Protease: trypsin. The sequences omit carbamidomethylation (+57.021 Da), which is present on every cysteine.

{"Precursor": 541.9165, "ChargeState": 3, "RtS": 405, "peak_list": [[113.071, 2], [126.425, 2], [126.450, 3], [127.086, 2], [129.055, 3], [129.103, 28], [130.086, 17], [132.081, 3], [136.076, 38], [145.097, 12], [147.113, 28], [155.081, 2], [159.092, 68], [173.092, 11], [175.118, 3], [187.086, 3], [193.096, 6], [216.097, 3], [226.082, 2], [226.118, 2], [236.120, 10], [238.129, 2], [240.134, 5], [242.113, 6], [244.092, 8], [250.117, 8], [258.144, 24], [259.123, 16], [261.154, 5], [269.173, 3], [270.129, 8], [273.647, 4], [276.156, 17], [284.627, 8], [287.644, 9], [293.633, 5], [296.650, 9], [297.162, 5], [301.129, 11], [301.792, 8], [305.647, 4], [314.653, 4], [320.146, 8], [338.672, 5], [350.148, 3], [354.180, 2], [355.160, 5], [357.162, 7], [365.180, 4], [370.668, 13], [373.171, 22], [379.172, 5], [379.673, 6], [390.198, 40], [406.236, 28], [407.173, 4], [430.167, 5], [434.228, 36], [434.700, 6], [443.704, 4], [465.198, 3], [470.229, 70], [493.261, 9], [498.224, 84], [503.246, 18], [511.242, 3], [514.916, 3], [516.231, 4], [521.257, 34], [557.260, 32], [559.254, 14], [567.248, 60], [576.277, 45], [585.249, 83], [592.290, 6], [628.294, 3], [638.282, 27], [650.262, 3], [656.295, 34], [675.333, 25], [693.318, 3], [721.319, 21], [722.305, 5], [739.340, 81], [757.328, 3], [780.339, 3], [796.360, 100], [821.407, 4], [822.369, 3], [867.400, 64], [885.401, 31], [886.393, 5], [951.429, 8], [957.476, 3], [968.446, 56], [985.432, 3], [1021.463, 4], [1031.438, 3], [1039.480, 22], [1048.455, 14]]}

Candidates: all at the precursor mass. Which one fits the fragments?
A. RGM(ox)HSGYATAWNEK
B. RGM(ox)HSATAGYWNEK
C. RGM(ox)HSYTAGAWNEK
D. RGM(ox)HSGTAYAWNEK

Option B.

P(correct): 99%
Annotation:
147.113,y1
276.156,y2
390.198,y3
576.277,y4
739.340,y5
796.360,y6
867.400,y7
968.446,y8
1039.480,y9
498.224,b4
585.249,b5
656.295,b6
757.328,b7
379.172,b7 2+
885.401,b9
1048.455,b10
129.103,y1-H2O
130.086,y1-NH3
258.144,y2-H2O
373.171,y3-NH3
187.086,y3-NH3 2+
559.254,y4-NH3
721.319,y5-H2O
722.305,y5-NH3
951.429,y8-NH3
1021.463,y9-H2O
511.242,y9-H2O 2+
434.228,b4-CH4SO
521.257,b5-CH4SO
567.248,b5-H2O
638.282,b6-H2O
1031.438,b10-NH3
516.231,b10-NH3 2+
470.229,a4
557.260,a5
628.294,a6
145.097,int AT-CO
155.081,int AT-H2O
173.092,int AT
216.097,int NE-CO
226.082,int NE-H2O
244.092,int NE
301.129,int WN
350.148,int YW
407.173,int GYW
136.076,immonium Y
159.092,immonium W